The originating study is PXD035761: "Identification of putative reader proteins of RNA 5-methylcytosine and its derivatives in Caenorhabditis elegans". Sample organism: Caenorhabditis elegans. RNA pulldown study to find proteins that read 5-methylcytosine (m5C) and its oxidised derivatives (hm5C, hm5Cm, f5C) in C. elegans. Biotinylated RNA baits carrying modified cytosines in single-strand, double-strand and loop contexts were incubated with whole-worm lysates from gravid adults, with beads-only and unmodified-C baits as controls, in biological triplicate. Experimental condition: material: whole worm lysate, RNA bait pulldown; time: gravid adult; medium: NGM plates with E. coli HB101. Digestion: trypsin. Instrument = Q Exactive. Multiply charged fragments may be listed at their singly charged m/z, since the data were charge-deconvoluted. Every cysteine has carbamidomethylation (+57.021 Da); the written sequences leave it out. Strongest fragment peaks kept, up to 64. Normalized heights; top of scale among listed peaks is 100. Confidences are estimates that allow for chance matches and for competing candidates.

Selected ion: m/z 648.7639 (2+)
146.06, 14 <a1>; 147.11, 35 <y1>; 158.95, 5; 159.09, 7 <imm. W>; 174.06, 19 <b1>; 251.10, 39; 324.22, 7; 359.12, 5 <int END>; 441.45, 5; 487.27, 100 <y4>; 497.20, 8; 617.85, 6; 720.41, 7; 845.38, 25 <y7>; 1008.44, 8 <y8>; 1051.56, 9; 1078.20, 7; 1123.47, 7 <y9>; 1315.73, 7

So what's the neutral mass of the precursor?
From (m/z − 1.00728) × 2 we get 1295.513 Da.

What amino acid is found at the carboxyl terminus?
That is lysine (K).

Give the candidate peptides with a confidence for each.
(ac)-MDYENDPGWK
Probability correct: 99%

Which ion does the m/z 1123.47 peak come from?
The ion at m/z 1123.47 is y9, corresponding to the last 9 residues (DYENDPGWK), charge 1+.